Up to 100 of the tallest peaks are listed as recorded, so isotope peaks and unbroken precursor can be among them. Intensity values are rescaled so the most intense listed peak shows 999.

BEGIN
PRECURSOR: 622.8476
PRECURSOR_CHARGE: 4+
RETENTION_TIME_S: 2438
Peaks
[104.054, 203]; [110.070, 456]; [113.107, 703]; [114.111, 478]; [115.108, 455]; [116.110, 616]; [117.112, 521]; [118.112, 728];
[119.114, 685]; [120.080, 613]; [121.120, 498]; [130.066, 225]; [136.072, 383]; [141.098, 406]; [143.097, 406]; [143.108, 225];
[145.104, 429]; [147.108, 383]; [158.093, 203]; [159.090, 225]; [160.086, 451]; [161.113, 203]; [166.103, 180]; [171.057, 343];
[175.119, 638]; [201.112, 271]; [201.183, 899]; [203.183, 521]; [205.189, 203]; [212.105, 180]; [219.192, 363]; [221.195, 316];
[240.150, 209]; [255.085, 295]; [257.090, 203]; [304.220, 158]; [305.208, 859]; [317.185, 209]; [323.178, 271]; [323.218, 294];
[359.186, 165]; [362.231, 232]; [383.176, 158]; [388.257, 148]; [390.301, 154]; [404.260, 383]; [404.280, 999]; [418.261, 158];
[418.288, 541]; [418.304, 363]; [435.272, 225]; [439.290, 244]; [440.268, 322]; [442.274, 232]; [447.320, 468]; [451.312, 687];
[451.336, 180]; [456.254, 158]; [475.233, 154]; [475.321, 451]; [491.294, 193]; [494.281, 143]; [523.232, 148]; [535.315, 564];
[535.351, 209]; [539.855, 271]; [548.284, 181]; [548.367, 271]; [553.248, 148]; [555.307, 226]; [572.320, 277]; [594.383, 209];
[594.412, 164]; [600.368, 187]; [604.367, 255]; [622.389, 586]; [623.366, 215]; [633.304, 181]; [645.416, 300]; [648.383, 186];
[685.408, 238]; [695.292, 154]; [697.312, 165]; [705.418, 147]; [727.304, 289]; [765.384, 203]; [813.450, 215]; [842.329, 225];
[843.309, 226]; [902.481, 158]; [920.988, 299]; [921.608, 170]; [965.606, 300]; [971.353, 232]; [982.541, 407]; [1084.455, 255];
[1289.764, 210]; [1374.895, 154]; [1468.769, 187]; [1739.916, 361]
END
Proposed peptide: [+304.2054]-VMLTGTLSDRQPAELHLFR (confidence 0.90)
Chemical formula: C103[13C]7H182N31[15N]O31S | Theoretical neutral mass: 2487.3575 Da | Precursor mass error: +1.5 ppm | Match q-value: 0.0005 | Organism: Mus musculus | Order taken from the database: G5-L7, S8-Q11, P12-E14, L17-F18
Matched peaks: 175.119 y1 | 435.272 y3 | 572.320 y4 | 685.408 y5 | 982.541 y8 | 1468.769 y12 | 1739.916 y15 | 920.988 y16 2+ | 404.280 b1 | 535.315 b2 | 902.481 b14 2+ | 158.093 y1-NH3 | 555.307 y4-NH3 | 104.054 imm M | 110.070 imm H | 113.107 reporter | 114.111 reporter | 115.108 reporter | 116.110 reporter | 117.112 reporter | 118.112 reporter | 119.114 reporter | 121.120 reporter

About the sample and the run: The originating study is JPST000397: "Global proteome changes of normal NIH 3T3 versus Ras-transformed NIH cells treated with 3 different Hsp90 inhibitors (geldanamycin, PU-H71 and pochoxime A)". The sample under study is from Mus musculus. Sample conditions: material: cultured fibroblast cells; time: 24 h treatment; medium: DMEM with 10% fetal bovine serum; mixed in run: normal NIH-3T3 and Ras-transformed NIH-3T3 cells treated with vehicle (DMSO), geldanamycin, PU-H71 or pochoxime A. The peptides result from digestion with trypsin. Instrument for these spectra: TripleTOF 5600.